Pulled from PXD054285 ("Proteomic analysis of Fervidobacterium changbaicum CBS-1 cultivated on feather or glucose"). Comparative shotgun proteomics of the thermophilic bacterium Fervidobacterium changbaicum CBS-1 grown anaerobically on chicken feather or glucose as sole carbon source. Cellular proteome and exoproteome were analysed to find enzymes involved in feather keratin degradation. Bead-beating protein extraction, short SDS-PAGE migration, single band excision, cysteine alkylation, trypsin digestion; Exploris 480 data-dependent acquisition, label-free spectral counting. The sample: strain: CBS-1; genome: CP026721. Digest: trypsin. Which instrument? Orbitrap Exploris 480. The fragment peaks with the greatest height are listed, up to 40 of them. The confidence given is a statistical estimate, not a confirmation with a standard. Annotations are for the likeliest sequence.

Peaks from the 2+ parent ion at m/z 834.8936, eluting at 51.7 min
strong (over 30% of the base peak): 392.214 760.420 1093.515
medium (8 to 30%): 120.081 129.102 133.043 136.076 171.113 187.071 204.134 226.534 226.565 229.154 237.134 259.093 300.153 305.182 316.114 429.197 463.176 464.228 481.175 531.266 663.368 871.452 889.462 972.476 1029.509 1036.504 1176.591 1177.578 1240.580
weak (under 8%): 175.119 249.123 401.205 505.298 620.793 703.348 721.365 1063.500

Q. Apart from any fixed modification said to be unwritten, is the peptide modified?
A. Yes, modified as follows: oxidation on M7.

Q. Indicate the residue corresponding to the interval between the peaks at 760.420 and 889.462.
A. The gap is 129.042, which matches glutamate (E), residue mass 129.043.

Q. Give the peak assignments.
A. 120.081 = immonium F | 129.102 = y1-H2O | 171.113 = b2 | 187.071 = int GE | 204.134 = y2 | 259.093 = int EE | 300.153 = b3 | 305.182 = y3 | 316.114 = int GEE | 392.214 = y4 | 401.205 = a4 | 429.197 = b4 | 481.175 = int EFGM(+15.99) | 505.298 = y5 | 620.793 = y12²⁺ | 663.368 = y7 | 760.420 = y8 | 871.452 = y9-H2O | 889.462 = y9 | 1036.504 = y10 | 1093.515 = y11 | 1176.591 = y12-CH4SO | 1240.580 = y12

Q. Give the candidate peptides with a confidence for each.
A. IGEEFGM(+15.99)EPGTISTGK (confidence 99%)

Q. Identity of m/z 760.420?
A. That's y8 at m/z 760.420, in other words the last 8 residues (PGTISTGK), charge 1+.

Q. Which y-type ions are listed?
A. y2, y3, y4, y5, y7, y8, y9, y10, y11 and y12.

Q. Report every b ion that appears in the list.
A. b2, b3 and b4.

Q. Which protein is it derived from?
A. 4Fe-4S dicluster domain-containing protein (CBS1_09600, A0ABX5QU33), residues 238 to 253.